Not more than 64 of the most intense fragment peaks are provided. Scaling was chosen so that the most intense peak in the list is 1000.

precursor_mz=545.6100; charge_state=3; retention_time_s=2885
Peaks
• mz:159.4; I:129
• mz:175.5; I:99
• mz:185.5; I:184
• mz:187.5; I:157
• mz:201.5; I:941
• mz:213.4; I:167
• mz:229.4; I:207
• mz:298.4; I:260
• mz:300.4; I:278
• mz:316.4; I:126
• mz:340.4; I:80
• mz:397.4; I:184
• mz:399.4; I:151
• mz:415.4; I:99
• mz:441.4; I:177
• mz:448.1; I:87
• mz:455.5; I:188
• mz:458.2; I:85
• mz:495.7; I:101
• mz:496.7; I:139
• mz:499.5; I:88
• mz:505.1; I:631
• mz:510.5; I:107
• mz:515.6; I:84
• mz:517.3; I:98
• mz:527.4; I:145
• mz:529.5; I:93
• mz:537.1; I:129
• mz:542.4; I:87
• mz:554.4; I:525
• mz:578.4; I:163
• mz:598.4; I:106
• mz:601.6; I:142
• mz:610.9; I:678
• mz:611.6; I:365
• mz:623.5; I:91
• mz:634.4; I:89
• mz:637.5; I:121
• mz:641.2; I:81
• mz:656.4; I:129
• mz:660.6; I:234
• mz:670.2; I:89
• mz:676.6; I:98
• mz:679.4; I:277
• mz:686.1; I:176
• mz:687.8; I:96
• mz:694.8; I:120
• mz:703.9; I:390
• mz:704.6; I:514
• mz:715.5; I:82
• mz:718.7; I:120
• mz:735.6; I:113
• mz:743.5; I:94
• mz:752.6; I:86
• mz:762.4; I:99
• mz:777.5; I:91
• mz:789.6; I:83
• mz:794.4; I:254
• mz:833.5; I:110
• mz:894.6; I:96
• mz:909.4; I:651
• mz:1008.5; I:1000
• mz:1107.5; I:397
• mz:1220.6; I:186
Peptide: DISVLVVDDTHHER
ID confidence: very strong, 99%
Next best: none in contention
Molecular formula: C69H111N21O25
Calculated monoisotopic mass: 1633.8060 Da
Explained intensity: 49%
Bonds covered: 10 of 13
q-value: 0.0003
Protein: 2',3'-cyclic-nucleotide 3'-phosphodiesterase (CNP, A0A6J0V362)
Residues: 155-168
Taxon: Pogona vitticeps
Peaks accounted for: 441.4 y(3), 578.4 y(4), 679.4 y(5), 340.4 y(5)++, 794.4 y(6), 909.4 y(7), 455.5 y(7)++, 1008.5 y(8), 505.1 y(8)++, 1107.5 y(9), 554.4 y(9)++, 1220.6 y(10), 610.9 y(10)++, 660.6 y(11)++, 703.9 y(12)++, 229.4 b(2), 316.4 b(3), 415.4 b(4), 529.5 b(10)++, 397.4 b(4)-H2O

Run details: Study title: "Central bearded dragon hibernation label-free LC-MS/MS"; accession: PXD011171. Sample source (organism): Pogona vitticeps. Proteins were proteolysed with trypsin. MS used: Orbitrap Fusion Lumos. Fragment masses are of low resolution, good to about 0.5 m/z.